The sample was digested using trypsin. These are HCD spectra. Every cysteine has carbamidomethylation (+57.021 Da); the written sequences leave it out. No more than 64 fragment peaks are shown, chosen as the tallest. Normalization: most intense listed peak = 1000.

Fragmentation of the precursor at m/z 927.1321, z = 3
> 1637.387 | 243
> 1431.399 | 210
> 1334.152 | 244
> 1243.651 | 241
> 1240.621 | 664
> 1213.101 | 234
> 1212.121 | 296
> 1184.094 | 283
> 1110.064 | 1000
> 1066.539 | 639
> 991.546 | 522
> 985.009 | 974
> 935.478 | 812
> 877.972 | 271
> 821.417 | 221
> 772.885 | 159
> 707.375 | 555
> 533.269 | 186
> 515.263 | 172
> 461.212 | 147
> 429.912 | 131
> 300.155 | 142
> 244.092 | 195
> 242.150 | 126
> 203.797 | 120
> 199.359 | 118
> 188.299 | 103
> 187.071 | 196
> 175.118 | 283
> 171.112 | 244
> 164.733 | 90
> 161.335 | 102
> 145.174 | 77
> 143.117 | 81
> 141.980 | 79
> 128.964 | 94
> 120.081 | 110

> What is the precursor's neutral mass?
2778.374 Da = 3 × (m/z − 1.00728).

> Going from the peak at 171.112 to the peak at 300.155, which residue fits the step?
The residue mass of glutamate (E) is 129.043, which matches the gap of 129.043.

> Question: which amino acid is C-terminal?
Arginine, i.e. R.

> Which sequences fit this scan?
LGEGGFSYVDLVEGLHDGHFYALKR - 0.99

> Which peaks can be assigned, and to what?
- imm(F), 120.081
- a(2), 143.117
- b(2), 171.112
- y(1), 175.118
- int(GE), 187.071
- int(GEG), 244.092
- b(3), 300.155
- y(12)^2, 707.375
- y(14)^2, 821.417
- y(15)^2, 877.972
- y(16)^2, 935.478
- y(17)^2, 985.009
- y(8), 991.546
- y(18)^2, 1066.539
- y(19)^2, 1110.064
- y(21)^2, 1212.121
- y(22)^2, 1240.621
- y(10), 1243.651